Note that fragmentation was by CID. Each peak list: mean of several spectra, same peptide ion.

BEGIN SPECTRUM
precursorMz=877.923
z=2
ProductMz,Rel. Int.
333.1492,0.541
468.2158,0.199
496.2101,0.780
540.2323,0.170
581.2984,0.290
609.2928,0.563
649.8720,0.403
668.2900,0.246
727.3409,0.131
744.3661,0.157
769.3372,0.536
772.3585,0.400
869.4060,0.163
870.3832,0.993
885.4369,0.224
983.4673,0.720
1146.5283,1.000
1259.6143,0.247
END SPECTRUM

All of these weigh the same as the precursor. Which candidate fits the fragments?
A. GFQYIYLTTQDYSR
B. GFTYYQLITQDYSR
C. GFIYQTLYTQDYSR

Which one? A, GFQYIYLTTQDYSR. Matched fragment ions of the b and y series: 12 for A, 3 for B and 5 for C.

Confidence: very high
Matched peaks: 333.1492: b3; 468.2158: a4; 496.2101: b4; 540.2323: y4; 581.2984: a5; 609.2928: b5; 668.2900: y5; 744.3661: a6; 769.3372: y6; 772.3585: b6; 869.4060: precursor-NH3++; 870.3832: y7; 885.4369: b7; 983.4673: y8; 1146.5283: y9; 1259.6143: y10